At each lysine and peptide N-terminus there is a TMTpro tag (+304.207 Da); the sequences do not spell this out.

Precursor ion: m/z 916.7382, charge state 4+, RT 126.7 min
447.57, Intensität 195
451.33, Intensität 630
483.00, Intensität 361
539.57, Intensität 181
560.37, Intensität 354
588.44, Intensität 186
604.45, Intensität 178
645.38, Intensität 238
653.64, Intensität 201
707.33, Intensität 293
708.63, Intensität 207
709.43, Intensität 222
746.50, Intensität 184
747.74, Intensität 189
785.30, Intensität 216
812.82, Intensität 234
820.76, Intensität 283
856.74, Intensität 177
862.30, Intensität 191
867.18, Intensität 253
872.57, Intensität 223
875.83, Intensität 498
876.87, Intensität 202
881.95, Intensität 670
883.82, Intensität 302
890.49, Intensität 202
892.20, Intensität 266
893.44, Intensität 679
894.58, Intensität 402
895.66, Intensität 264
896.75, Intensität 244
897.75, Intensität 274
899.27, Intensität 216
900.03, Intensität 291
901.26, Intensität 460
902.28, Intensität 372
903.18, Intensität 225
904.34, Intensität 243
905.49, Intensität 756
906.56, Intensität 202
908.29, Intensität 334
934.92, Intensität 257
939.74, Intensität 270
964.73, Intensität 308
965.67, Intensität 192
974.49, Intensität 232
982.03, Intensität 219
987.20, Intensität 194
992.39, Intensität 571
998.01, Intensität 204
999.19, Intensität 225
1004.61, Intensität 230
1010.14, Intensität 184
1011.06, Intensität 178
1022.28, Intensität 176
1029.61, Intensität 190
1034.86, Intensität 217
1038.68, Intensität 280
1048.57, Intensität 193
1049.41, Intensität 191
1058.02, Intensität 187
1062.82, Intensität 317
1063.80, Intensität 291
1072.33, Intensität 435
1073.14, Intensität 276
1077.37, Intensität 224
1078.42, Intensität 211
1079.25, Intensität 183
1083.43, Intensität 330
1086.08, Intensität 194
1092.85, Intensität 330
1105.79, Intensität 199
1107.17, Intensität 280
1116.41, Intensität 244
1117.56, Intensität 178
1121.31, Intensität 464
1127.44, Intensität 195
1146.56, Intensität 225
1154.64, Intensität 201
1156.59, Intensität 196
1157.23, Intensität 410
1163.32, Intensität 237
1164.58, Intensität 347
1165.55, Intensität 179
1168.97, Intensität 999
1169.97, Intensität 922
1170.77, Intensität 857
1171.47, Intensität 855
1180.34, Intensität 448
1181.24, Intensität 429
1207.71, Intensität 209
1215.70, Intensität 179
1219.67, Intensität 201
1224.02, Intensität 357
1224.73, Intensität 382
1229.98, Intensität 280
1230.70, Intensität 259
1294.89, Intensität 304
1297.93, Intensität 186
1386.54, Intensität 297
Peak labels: 451.33 y1 | 588.44 y2 | 645.38 y3 | 746.50 y4 | 1062.82 y13^2+ | 560.37 b3 | 707.33 b4 | 1180.34 b16^2+ | 1224.02 b17^2+ | 893.44 y5 or b6 | 1386.54 y19^2+ or b20^2+
Match: LAAFADALEFADEEKESPVEFTGHK
Confidence in the match: 99%
Error: -1.4 ppm; Backbone bonds with an ion: 9 of 24; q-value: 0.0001; Organism: Homo sapiens

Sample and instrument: The sample was prepared from Homo sapiens. Sample details: strain: HEK293T; material: cultured cells; extract: AHA-labelled newly synthesized proteins, streptavidin enrichment. Digestion was done with trypsin. Fragmentation was carried out by CID, with Orbitrap Fusion Lumos as the instrument. The fragment scans are low resolution (about ±0.5 m/z).